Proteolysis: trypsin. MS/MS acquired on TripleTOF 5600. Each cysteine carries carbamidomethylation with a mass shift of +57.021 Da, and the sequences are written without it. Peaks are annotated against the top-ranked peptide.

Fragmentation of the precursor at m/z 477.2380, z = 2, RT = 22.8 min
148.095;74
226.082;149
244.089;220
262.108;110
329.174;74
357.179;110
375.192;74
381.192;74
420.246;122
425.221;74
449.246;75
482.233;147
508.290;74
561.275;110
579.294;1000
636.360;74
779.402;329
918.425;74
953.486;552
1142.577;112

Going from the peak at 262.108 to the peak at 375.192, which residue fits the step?
Gap of 113.084 observed, consistent with residue mass 113.084 for leucine or isoleucine (L/I).

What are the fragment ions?
482.23 → y4
579.29 → y5
779.40 → y7
262.11 → b3
375.19 → b4
561.28 → y5-H2O
244.09 → b3-H2O
357.18 → b4-H2O

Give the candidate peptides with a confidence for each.
SSSLPSYGR - 99%

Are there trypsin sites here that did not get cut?
None.

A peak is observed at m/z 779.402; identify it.
Assignment for m/z 779.402: y7, i.e. the last 7 residues (SLPSYGR), charge 1+.

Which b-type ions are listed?
b3 and b4.

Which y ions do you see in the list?
y4, y5 and y7.